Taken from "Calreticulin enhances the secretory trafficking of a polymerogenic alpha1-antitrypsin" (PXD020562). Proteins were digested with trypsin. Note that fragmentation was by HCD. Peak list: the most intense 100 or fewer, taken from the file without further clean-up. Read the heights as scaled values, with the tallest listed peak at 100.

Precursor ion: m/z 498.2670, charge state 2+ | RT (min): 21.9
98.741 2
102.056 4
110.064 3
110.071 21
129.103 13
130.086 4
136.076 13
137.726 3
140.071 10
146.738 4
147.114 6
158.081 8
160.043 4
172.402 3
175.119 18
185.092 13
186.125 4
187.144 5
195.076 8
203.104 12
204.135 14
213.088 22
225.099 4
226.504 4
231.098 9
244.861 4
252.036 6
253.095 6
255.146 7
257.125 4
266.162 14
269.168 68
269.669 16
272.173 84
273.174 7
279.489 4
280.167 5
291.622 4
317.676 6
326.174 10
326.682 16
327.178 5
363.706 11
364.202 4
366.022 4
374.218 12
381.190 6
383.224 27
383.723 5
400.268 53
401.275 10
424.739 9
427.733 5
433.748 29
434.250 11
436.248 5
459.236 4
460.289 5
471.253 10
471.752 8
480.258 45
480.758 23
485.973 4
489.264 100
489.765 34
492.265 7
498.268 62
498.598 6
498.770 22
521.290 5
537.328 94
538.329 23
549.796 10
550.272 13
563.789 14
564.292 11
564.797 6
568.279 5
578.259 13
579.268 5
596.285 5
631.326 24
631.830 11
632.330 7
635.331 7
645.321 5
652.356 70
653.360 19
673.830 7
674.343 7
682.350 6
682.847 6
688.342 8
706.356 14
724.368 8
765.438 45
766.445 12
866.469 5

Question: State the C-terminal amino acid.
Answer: Residue: arginine (R).

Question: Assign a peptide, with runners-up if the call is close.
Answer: ETLDHKPR
ID confidence: confident
Other contenders: -

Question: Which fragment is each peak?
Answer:
489.26: p-H2O++
537.33: y4
272.17: y2
652.36: y5
269.17: y4++
498.27: p++
400.27: y3
765.44: y6
489.77: p-H2O++ isotope
433.75: y7++
383.22: y6++
538.33: y4 isotope
213.09: b2-H2O
498.77: p++ isotope
110.07: immonium H
653.36: y5 isotope
175.12: y1
269.67: y4++ isotope
326.68: y5++
266.16: int. HK
706.36: b6-H2O
578.26: b5-H2O
203.10: a2
766.45: y6 isotope
374.22: y6-H2O++
434.25: y7++ isotope
326.17: b3-H2O
401.28: y3 isotope
231.10: b2
424.74: y7-H2O++
724.37: b6
255.15: y2-NH3
635.33: y5-NH3
273.17: y2 isotope
317.68: y5-H2O++
253.10: int. DH
381.19: int. DHK
383.72: y6++ isotope
327.18: b3-H2O isotope
225.10: int. DH-CO
102.06: a1

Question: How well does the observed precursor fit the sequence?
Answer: theoretical_mz=498.2671; error=-0.1 ppm.